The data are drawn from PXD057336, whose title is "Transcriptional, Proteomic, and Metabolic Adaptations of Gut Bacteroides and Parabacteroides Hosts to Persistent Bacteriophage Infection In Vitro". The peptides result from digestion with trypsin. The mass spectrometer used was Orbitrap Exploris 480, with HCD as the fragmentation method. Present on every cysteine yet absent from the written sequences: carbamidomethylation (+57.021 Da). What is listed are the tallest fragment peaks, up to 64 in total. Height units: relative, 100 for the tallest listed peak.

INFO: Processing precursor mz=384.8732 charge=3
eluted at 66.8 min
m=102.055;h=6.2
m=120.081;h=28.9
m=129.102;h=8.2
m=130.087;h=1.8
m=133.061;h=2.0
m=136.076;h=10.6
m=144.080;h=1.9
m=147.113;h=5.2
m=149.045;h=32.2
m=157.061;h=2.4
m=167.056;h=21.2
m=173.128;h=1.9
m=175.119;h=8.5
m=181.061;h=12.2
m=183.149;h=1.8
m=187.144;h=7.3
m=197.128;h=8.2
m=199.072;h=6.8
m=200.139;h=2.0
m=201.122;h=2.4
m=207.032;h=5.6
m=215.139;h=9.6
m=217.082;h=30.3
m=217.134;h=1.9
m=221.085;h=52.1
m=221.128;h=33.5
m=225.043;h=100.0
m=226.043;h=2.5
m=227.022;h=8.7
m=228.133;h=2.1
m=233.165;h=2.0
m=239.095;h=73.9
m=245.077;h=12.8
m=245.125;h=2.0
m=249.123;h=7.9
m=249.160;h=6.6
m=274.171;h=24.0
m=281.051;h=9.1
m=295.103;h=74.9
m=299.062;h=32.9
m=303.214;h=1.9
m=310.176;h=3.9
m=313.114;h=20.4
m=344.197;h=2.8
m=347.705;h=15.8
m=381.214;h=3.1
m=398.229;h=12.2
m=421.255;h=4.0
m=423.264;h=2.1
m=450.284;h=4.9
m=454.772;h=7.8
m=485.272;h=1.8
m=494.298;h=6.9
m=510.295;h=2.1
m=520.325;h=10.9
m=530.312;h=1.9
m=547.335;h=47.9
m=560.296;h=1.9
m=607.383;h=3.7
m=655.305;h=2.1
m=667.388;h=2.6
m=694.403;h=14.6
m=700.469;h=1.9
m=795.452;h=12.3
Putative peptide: DEITFPFKR [0.99]
Modifications: none
Formula: C54H81N13O15
Intensity explained: 27%
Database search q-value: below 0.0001
Identified fragments: 102.055 -> E immonium, 120.081 -> F immonium, 175.119 -> y1, 217.082 -> a2, 217.134 -> y3-NH3^2, 245.077 -> b2, 274.171 -> y4^2, 303.214 -> y2, 347.705 -> y5^2, 398.229 -> y6^2, 450.284 -> y3, 454.772 -> y7^2, 530.312 -> y4-NH3, 547.335 -> y4, 694.403 -> y5, 795.452 -> y6